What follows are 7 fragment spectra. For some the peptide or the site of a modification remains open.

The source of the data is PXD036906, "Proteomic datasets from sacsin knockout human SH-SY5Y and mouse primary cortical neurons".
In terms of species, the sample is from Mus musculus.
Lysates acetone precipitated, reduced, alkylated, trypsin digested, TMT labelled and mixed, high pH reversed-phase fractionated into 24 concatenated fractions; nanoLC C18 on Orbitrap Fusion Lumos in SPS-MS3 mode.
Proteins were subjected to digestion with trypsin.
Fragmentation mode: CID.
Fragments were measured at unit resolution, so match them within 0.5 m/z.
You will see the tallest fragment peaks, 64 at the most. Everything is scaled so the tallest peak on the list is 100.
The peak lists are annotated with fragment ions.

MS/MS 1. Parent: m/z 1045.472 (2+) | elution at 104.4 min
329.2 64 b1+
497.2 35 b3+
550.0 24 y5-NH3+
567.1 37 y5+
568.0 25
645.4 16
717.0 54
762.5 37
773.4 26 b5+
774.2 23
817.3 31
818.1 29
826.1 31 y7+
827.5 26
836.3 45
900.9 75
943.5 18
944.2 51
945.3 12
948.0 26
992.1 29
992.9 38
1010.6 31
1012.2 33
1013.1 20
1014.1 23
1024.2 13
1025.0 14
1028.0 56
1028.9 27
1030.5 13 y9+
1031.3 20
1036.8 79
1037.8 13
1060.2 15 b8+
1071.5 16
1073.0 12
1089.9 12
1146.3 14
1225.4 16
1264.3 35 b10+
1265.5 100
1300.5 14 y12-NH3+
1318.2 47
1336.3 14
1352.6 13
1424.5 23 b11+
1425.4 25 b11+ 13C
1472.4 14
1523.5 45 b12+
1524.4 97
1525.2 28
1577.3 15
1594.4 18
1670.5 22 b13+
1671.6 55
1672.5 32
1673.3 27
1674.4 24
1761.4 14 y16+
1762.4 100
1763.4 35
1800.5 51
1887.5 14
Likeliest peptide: (+229.16)-VPAFEGDDGFC(+57.02)VFESNA (99%)

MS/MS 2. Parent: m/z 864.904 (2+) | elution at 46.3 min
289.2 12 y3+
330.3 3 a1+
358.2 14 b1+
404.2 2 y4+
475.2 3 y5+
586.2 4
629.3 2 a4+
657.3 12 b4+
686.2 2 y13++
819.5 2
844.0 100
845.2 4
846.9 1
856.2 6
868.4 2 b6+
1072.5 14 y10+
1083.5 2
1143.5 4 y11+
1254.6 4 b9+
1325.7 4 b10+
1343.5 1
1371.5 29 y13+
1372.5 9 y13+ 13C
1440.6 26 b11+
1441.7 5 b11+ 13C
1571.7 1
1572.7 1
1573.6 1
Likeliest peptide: (+229.16)-QPMAPNPC(+57.02)EAN(+0.98)GGR (99%)

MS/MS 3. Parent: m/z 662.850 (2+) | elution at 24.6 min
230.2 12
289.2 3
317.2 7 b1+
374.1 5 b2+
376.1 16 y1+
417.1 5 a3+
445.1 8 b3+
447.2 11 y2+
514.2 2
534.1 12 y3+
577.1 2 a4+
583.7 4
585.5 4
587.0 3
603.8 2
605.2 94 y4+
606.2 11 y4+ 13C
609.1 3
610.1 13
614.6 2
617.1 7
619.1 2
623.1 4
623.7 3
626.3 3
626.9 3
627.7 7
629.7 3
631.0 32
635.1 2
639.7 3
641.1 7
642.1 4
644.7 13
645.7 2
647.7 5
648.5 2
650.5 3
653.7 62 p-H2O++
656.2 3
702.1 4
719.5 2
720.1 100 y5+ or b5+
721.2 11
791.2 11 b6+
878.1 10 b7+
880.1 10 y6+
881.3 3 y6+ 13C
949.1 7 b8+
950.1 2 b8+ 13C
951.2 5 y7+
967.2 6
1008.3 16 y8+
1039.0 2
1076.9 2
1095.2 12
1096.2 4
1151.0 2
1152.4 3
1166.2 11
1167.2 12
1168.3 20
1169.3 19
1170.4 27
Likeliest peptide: (+229.16)-SGAC(+57.02)DASAK(+229.16) (99%)

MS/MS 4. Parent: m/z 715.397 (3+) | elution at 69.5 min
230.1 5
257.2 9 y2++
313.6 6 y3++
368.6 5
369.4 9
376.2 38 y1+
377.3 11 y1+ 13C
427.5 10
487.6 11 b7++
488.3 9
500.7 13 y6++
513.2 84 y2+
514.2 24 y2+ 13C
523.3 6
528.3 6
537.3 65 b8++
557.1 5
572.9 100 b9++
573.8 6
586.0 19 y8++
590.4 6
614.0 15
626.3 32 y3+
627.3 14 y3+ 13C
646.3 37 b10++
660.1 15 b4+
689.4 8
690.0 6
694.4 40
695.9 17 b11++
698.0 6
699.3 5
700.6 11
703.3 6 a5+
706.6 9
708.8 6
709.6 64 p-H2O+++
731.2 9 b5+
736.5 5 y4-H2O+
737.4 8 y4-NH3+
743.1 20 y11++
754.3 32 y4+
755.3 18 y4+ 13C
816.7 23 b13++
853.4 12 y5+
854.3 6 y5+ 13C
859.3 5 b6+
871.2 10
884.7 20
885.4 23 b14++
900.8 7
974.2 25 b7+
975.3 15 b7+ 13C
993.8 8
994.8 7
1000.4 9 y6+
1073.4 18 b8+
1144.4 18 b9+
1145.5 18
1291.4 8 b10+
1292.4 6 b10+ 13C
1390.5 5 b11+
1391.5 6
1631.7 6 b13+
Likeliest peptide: (+229.16)-DLSDAQDVAFVQLHK(+229.16) (99%)

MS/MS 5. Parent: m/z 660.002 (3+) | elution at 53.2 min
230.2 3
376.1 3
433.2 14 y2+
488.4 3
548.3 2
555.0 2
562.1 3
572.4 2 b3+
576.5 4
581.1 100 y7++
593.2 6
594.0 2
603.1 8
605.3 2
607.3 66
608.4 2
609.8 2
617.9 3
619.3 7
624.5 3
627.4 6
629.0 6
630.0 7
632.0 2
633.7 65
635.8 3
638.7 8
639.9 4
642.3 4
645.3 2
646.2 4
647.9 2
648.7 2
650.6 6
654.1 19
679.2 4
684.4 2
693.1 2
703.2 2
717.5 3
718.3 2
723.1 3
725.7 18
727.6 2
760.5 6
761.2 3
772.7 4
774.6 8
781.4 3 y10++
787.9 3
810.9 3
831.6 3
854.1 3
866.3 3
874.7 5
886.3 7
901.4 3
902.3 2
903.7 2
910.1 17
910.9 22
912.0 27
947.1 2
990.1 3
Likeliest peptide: (+229.16)-GERPFFC(+57.02)NFC(+57.02)GK(+229.16) as its M+1 isotope (99%)

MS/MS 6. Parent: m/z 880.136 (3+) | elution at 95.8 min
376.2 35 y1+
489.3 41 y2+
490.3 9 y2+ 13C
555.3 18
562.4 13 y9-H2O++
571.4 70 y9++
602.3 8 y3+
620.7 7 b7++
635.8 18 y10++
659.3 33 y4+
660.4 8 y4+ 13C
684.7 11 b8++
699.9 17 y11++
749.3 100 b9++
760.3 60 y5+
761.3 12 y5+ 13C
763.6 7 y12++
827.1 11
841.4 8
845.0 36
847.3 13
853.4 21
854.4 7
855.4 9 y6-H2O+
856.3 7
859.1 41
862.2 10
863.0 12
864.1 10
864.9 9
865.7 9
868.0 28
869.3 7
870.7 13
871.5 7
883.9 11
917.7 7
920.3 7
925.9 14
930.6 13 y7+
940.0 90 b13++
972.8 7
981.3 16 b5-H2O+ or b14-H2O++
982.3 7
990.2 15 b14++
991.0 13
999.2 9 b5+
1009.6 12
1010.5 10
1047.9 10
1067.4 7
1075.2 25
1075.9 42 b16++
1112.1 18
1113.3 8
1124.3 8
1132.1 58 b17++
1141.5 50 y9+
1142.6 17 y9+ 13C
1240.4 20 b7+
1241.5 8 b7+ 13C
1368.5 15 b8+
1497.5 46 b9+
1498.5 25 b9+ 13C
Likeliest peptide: (+229.16)-LW(+31.99)YC(+57.02)DLQQEPNGITGILK(+229.16) (85%)

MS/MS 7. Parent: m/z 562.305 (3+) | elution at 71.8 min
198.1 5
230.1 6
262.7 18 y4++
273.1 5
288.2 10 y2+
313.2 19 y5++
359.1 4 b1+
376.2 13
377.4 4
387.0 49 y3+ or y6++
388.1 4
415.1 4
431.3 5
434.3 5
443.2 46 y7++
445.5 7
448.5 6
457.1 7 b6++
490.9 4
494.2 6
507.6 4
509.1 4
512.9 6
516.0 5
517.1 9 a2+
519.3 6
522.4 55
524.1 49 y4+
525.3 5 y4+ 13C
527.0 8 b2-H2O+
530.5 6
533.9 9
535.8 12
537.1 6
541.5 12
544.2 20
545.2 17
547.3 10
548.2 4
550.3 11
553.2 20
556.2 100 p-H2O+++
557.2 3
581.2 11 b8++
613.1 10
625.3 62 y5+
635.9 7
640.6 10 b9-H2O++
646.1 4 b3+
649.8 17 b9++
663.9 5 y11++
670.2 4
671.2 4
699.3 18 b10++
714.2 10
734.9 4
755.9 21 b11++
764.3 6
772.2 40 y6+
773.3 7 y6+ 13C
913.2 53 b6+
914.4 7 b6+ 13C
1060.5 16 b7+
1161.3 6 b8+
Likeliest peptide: (+229.16)-EWTD(-18.01)GLFTHVLR (65%); (+229.16)-EWT(-18.01)DGLFTHVLR (15%)
The site of the modification is ambiguous.